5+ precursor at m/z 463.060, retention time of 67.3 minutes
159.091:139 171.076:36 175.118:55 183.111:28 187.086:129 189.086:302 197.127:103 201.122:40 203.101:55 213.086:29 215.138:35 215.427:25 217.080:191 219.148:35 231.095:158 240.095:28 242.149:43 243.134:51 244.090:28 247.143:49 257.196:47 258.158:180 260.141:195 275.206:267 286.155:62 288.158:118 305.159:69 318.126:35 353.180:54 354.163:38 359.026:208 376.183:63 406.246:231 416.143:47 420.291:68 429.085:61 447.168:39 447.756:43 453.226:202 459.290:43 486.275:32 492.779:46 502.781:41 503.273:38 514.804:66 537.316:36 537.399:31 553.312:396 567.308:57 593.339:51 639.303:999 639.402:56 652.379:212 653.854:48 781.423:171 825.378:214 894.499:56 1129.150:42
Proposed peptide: SETEVKKVFLQQLEVFMKK (high, 99%)
Monoisotopic mass: 2310.2657 Da
Bond coverage: 9 of 18
Protein match: Betaine--homocysteine S-methyltransferase 1 (BHMT, Q93088)
Protein positions: 133-151
Taxon: Homo sapiens
Measured neutral mass: 2310.264 Da
Fragment ions: 189.09: a2; 217.08: b2; 257.20: y2-H2O; 275.21: y2; 318.13: b3; 376.18: internal-EVF; 406.25: y3; 447.17: b4; 447.76: y7++; 502.78: y8-H2O++; 503.27: y8-NH3++; 553.31: y4; 567.31: y9-NH3++; 652.38: y5; 781.42: y6; 894.50: y7

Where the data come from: The sample material stems from Homo sapiens. Recorded for this sample: material: urine; method: MStern blot, Q Exactive, 75 min gradient, DDA. The peptides come from proteins digested with trypsin. The experiment used HCD for fragmentation.